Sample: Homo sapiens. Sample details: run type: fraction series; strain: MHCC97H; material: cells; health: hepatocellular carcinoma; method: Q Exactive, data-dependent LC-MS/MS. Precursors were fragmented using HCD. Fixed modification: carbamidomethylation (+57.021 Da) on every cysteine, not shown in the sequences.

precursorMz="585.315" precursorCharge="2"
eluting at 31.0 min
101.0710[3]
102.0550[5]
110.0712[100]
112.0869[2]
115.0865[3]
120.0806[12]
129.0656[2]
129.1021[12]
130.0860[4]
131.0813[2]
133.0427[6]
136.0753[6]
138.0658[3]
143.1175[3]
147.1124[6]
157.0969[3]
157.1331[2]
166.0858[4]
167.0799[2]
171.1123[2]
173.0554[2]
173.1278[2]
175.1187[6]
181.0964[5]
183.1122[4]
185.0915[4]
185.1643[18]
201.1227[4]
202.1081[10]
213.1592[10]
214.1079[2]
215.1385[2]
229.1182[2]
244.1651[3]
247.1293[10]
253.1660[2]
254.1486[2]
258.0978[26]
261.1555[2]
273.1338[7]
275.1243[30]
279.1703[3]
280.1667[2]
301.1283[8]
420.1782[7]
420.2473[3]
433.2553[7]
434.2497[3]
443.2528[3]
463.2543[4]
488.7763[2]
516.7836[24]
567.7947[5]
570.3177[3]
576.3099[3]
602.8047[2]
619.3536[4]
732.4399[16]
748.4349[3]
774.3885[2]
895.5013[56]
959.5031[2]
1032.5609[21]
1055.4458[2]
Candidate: HHYLRPSLF
Confidence: 0.99
PTMs: none
Chemical formula: C56H80N16O12
Calculated mass: 1168.6142 Da
Explained intensity: 66%
Cleavages seen: 7 of 8
Species: Homo sapiens
Order taken from the database: P6-S7
Ions assigned:
166.0858	y1
279.1703	y2
463.2543	y4
619.3536	y5
732.4399	y6
895.5013	y7
1032.5609	y8
516.7836	y8^2
275.1243	b2
420.1782	b3-H2O
247.1293	a2
576.3099	precursor-H2O^2
157.0969	int. PS-CO
167.0799	int. PS-H2O
173.1278	int. SL-CO
183.1122	int. SL-H2O
185.0915	int. PS
201.1227	int. SL
273.1338	int. HY-CO
301.1283	int. HY
433.2553	int. YLR
110.0712	H immonium
112.0869	R-NH3 immonium
120.0806	F immonium
136.0753	Y immonium